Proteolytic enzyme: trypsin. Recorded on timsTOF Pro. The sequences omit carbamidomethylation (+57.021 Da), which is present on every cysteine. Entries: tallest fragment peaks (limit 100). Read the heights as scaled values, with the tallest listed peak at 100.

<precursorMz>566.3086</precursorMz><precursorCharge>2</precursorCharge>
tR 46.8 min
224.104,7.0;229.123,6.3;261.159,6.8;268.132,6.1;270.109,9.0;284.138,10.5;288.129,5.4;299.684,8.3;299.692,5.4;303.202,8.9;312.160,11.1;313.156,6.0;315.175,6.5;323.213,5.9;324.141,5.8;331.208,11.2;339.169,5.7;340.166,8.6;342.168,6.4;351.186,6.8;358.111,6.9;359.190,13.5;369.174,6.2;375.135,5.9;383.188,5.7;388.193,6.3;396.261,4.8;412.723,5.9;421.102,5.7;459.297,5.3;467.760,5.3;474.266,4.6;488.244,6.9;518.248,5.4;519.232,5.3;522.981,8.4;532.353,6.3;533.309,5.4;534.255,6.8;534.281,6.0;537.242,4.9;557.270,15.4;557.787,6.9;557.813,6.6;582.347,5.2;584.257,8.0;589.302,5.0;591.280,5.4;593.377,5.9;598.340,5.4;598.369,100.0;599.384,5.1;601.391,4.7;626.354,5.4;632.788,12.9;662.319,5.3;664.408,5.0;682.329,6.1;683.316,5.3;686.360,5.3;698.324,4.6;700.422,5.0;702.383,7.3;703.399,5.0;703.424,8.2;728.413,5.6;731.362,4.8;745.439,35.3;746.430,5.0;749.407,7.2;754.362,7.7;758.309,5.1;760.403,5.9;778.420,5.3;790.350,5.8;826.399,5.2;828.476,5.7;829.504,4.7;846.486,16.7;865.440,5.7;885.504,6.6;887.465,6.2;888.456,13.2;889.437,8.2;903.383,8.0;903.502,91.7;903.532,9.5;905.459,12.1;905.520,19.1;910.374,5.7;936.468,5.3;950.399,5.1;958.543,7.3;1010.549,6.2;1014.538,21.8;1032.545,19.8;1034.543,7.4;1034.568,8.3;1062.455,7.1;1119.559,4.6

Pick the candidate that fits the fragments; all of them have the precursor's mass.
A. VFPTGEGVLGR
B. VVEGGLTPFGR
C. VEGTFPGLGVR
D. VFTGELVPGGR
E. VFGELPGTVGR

Result: C, VEGTFPGLGVR. Match counts for b and y ions: 1 for A, 1 for B, 8 for C, 4 for D and 2 for E.

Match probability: 99%
Peak assignments: 331.208 is y3 +GVR, 598.369 is y6 +PGL, 299.684 is y6^2, 745.439 is y7 +F, 846.486 is y8 +T, 903.502 is y9 +G, 1032.545 is y10 +E, 534.255 is b5, 728.413 is y7-NH3, 828.476 is y8-H2O, 885.504 is y9-H2O, 1014.538 is y10-H2O, 268.132 is b3-H2O, 369.174 is b4-H2O